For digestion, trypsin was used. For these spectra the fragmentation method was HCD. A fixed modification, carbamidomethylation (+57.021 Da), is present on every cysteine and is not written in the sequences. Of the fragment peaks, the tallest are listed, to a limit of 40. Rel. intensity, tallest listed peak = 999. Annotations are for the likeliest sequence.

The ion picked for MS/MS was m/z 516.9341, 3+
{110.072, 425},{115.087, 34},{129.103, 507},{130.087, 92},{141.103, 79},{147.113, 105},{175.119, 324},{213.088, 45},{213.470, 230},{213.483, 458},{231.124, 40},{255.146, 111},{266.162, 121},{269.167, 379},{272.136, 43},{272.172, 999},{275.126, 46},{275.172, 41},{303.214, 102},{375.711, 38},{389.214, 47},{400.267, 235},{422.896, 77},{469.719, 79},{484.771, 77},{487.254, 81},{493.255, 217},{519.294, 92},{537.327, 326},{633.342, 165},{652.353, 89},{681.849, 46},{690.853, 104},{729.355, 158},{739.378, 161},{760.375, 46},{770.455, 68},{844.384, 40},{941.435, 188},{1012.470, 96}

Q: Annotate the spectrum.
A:
272.172	y2
110.072	immonium H
269.167	y4^2
537.327	y4
175.119	y1
400.267	y3
493.255	y12^3
633.342	y10^2
739.378	y12^2
266.162	int HK
255.146	y2-17
690.853	y11^2
1012.470	b9
652.353	y5
141.103	a2
681.849	y11-18^2
213.088	int PD

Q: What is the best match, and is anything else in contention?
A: APDNRETLDHKPR
Certainty: very strong, 99%